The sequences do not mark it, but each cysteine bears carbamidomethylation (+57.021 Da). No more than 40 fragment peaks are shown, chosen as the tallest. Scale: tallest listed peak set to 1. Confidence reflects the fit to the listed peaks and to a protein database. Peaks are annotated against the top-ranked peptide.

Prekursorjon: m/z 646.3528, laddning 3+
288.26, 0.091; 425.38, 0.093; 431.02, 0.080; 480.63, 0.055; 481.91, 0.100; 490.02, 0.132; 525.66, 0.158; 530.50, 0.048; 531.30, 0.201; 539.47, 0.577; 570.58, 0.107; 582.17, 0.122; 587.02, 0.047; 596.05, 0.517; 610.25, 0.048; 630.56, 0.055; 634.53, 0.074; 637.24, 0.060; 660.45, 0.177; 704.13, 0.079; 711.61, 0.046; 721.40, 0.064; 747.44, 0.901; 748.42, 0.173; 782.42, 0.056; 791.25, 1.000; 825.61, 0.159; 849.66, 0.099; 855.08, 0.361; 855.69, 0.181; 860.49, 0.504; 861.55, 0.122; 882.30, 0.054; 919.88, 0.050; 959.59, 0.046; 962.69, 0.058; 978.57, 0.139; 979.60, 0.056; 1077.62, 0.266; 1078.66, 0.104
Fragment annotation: 288.26 -> y2, 531.30 -> y4, 660.45 -> y5, 747.44 -> y6, 860.49 -> y7, 959.59 -> y8, 791.25 -> y14++, 855.08 -> y15++, 570.58 -> y15+++, 978.57 -> b9, 490.02 -> b9++, 1077.62 -> b10, 539.47 -> b10++, 596.05 -> b11++, 704.13 -> b13++, 825.61 -> b15++, 882.30 -> b16++, 530.50 -> b10-H2O++, 587.02 -> b11-H2O++, 630.56 -> b12-H2O++, 748.42 -> y6 13C, 861.55 -> y7 13C, 979.60 -> b9 13C, 1078.66 -> b10 13C
Putative peptide: VEKPRPEAAVISENEIR
Certainty: firm
Runners-up: none found
Molecular formula: C83H141N25O28 | Precursor mass error: -0.6 ppm | Explained intensity: 81% | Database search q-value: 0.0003

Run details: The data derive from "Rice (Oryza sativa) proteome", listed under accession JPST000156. The sample analysed here came from Oryza sativa. Sample conditions: material: undifferentiated cultured cells; extract: tryptic digest. Digestion was done with trypsin. Mass spectrometer: LTQ Orbitrap. Fragments were measured at unit resolution, so match them within 0.5 m/z.